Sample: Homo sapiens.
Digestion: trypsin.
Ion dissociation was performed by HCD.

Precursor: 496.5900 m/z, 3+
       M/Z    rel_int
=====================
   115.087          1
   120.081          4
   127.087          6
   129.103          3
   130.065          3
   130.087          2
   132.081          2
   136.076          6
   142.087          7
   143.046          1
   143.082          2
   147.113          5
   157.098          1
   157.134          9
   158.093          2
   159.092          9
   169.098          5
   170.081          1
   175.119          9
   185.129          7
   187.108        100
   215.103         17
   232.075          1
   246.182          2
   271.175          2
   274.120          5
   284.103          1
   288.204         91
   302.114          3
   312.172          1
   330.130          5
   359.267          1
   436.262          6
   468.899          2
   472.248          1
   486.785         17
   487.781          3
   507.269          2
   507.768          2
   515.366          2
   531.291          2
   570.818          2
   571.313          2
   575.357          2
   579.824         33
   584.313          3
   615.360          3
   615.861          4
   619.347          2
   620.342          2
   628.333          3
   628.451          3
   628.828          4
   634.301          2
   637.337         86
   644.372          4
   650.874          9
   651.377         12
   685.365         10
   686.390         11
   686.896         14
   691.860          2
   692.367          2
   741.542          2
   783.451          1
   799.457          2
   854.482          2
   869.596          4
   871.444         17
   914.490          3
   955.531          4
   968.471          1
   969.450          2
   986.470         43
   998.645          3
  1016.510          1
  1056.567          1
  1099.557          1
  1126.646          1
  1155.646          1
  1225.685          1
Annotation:
y1+ +R: 175.119
y2+ +L: 288.204
y4+ +QD: 531.291
y5+ +L: 644.372
y7++ +AR: 436.262
y8++ +T: 486.785
y9++ +W: 579.824
y10++ +D: 637.337
b2+ +DV: 215.103
b3+ +D: 330.130
y1-NH3+: 158.093
y2-NH3+: 271.175
y6-NH3+: 783.451
y7-NH3+: 854.482
y8-NH3+: 955.531
y9-H2O++: 570.818
y9-NH3++: 571.313
y10-H2O++: 628.333
y10-NH3++: 628.828
a2+: 187.108
int(DW-CO): 274.120
int(DW): 302.114
immonium W: 159.092
Assignment: DVDWTARLQDLR [0.90]
PTMs: none
Elemental formula: C64H102N20O21
Intensity explained: 62%
Backbone bonds with an ion: 8 of 11
Organism: Homo sapiens
Residues whose order the peaks leave open: D1-V2, A6-R7, Q9-D10